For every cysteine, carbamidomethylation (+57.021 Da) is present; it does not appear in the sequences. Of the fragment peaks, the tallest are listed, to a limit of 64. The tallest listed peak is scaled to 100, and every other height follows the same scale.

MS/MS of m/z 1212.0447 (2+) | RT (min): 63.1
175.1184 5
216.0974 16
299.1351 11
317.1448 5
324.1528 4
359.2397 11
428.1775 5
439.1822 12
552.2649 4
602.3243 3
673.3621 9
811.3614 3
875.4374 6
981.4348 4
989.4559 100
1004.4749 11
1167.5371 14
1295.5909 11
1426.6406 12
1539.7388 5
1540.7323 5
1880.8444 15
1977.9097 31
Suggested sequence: SQTEPPEDLMQYEAMAQDALR (confident)
Elemental formula: C101H159N27O38S2; Mass error: -1.3 ppm; Matched intensity: 98%; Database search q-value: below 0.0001; Source protein: Adapter for ClpXP proteolysis of tmRNA-tagged proteins SspB (sspB, A0A0H3C8F2); Residues: 2-22; Organism: Caulobacter vibrioides; Residues the ladder does not order: S1-Q2, P6-D8, A14-M15, Q17-D18, A19-L20
Peak identities: 175.12 is y_1, 216.10 is b_2, 299.14 is b_3-H2O, 317.14 is b_3, 324.15 is int EPP, 359.24 is y_3, 428.18 is b_4-H2O, 439.18 is int PPED, 552.26 is int PPEDL, 602.32 is y_5, 673.36 is y_6, 875.44 is y_8, 989.46 is y_17(2+), 1004.47 is y_9, 1167.54 is y_10, 1295.59 is y_11, 1426.64 is y_12, 1539.74 is y_13, 1540.73 is y_13 iso1, 1880.84 is y_16, 1977.91 is y_17

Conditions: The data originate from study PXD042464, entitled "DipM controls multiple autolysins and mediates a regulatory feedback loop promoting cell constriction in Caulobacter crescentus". Species of origin: Caulobacter vibrioides. Sample details: strain: NA1000 derivative; material: cells; extract: anti-FLAG co-immunoprecipitation after formaldehyde crosslinking. enzyme=trypsin. Note that the data were acquired on Q Exactive Plus with HCD fragmentation.